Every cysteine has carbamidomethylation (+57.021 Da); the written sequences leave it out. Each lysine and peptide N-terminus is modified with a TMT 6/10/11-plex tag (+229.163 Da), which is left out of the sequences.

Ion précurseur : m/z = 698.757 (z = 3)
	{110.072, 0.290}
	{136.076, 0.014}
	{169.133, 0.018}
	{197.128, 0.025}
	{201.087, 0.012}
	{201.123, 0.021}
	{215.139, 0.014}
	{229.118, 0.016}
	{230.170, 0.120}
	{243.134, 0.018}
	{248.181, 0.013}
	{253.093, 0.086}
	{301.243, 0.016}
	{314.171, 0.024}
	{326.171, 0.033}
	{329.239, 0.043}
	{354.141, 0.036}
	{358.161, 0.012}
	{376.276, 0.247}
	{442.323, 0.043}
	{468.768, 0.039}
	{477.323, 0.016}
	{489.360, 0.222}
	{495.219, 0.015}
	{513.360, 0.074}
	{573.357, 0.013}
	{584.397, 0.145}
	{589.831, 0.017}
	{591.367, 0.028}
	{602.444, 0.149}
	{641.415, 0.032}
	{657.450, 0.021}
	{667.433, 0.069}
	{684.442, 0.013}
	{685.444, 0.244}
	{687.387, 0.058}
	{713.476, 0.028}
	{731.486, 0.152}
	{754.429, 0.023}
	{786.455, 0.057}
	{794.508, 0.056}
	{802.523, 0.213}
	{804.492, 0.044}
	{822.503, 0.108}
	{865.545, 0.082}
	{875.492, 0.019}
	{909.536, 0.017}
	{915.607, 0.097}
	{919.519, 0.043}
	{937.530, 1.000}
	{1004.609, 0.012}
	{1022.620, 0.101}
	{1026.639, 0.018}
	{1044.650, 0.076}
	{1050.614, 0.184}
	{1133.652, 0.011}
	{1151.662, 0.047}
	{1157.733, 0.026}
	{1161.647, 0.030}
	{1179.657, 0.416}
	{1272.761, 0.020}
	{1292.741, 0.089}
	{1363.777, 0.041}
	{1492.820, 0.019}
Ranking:
- VIAATHDIELAELLK: 99%
Molecular formula: C90[13C]8H166N20[15N]2O27; Monoisotopic mass: 2093.2502 Da; Bond coverage: 14 of 14; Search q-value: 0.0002; Measured neutral mass: 2093.249 Da; Order not fixed by the main ion series: none
Annotated peaks: b7 at 937.530; b9 at 1179.657; immonium H at 110.072; y1 at 376.276; b5 at 685.444; y2 at 489.360; y5 at 802.523; b8 at 1050.614; y4 at 731.486; y3 at 602.444; b4 at 584.397; whole tag at 230.170; b6 at 822.503; a8 at 1022.620; y6 at 915.607; b10 at 1292.741; int. HD at 253.093; y7 at 1044.650; b3 at 513.360; b5-H2O at 667.433; a6 at 794.508; a9 at 1151.662; b6-H2O at 804.492; b2 at 442.323; b1 at 329.239; b7-H2O at 919.519; b11 at 1363.777; int. THD at 354.141; b9-H2O at 1161.647; y4-H2O at 713.476; y8 at 1157.733; int. ELA at 314.171; int. DI-CO at 201.123; a5 at 657.450; y9 at 1272.761; b12 at 1492.820; y7-H2O at 1026.639; int. IE at 243.134; a7 at 909.536; a1 at 301.243; int. DI at 229.118; int. HDIE at 495.219; int. IE-CO at 215.139; int. AE at 201.087; int. DIE at 358.161

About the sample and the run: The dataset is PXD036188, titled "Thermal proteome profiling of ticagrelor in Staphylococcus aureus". The sample was prepared from Staphylococcus aureus. Experimental condition: tmt mix: ticagrelor doses and temperatures (2D thermal proteome profiling). Digestion: trypsin. The instrument was Q Exactive.